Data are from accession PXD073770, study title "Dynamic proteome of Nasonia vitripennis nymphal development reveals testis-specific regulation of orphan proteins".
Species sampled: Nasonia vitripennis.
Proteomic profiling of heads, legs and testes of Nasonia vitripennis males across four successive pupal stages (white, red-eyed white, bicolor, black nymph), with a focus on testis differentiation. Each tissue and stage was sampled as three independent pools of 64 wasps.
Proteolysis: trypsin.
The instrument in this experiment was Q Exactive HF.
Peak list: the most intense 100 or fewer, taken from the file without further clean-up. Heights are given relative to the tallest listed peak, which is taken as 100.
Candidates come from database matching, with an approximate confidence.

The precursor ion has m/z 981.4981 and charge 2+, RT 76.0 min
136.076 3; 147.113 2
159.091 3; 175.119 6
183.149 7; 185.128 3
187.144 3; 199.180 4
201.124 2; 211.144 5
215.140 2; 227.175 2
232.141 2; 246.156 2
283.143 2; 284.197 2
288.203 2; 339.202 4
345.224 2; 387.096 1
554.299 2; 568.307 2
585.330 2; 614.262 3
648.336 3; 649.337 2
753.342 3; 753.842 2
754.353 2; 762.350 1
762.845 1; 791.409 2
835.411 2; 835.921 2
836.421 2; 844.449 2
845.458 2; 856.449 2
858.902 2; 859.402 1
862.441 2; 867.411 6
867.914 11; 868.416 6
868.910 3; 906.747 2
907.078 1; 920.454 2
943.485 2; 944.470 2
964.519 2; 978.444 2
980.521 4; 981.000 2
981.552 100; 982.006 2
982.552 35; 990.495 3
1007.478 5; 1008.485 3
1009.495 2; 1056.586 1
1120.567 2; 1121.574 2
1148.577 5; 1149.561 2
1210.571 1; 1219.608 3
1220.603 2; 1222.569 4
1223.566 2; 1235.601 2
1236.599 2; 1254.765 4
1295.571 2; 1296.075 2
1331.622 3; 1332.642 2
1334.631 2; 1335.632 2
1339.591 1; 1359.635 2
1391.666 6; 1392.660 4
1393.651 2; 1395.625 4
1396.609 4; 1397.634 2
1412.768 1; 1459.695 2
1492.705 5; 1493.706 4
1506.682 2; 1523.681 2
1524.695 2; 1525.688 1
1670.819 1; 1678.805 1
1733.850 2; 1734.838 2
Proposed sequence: IAVWTGDAGTQASVMEIGR
Match confidence: 90%
Lower-ranked matches: none in contention
Modified residues: none | Molecular formula: C84H136N24O28S | Monoisotopic mass: 1960.9677 Da | Precursor mass error: +7.1 ppm | Share of listed intensity explained: 16% | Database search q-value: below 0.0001 | Measured neutral mass: 1960.982 Da
Fragment matches:
imm. W	159.091
y1	175.119
b2	185.128
y2	232.141
b3	284.197
y3	345.224
y7	791.409
y8-H2O	844.449
y8-H2O isotope	845.458
y8	862.441
y9	990.495
y11	1148.577
y12	1219.608
y12 isotope	1220.603
y13	1334.631
y13 isotope	1335.632
y14	1391.666
y14 isotope	1392.660
y14 2nd isotope	1393.651
y15	1492.705
y15 isotope	1493.706
y16	1678.805
Likely co-fragmented peptide: LIPIQC[Carbamidomethyl]DLSNEM[Oxidation]EIIR (2+), giving b2 227.175, y2 288.203, y7 920.454, y8 1007.478, y9 1120.567, y10 1235.601, y11 1395.625, y12 1523.681